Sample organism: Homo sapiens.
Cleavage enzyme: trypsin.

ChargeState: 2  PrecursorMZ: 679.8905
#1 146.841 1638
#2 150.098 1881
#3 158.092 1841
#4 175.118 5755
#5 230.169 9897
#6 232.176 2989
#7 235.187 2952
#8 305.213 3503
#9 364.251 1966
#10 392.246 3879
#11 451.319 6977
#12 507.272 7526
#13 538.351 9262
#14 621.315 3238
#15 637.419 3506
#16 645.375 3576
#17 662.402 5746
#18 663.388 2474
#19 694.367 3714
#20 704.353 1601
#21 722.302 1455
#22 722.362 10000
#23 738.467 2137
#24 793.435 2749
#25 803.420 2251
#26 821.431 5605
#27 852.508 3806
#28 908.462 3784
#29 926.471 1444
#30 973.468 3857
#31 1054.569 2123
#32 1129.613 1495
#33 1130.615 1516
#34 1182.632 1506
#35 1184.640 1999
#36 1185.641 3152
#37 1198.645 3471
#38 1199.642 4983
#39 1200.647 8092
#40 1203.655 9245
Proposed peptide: [TMTpro]-SDNTVSK[TMTpro] [99%]
PTMs: a TMTpro tag on the N-terminus and a TMTpro tag on K7 | Formula: C45[13C]14H101N11[15N]4O20 | Calculated monoisotopic mass: 1357.7698 Da | Precursor error: -2.5 ppm | Backbone bonds with an ion: 6 of 6 | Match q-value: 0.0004 | Measured neutral mass: 1357.766 Da | Stretches of unproven order: none
Fragment ions:
#1 146.841 1638 "?"
#2 150.098 1881 "?"
#3 158.092 1841 "?"
#4 175.118 5755 "?"
#5 230.169 9897 "?"
#6 232.176 2989 "?"
#7 235.187 2952 "?"
#8 305.213 3503 "intact tag"
#9 364.251 1966 "a1+"
#10 392.246 3879 "b1+"
#11 451.319 6977 "y1+"
#12 507.272 7526 "b2+"
#13 538.351 9262 "y2+"
#14 621.315 3238 "b3+"
#15 637.419 3506 "y3+"
#16 645.375 3576 "?"
#17 662.402 5746 "?"
#18 663.388 2474 "?"
#19 694.367 3714 "a4+"
#20 704.353 1601 "b4-H2O+"
#21 722.302 1455 "?"
#22 722.362 10000 "b4+"
#23 738.467 2137 "y4+"
#24 793.435 2749 "a5+"
#25 803.420 2251 "b5-H2O+"
#26 821.431 5605 "b5+"
#27 852.508 3806 "y5+"
#28 908.462 3784 "b6+"
#29 926.471 1444 "?"
#30 973.468 3857 "?"
#31 1054.569 2123 "?"
#32 1129.613 1495 "?"
#33 1130.615 1516 "?"
#34 1182.632 1506 "?"
#35 1184.640 1999 "?"
#36 1185.641 3152 "?"
#37 1198.645 3471 "?"
#38 1199.642 4983 "?"
#39 1200.647 8092 "?"
#40 1203.655 9245 "?"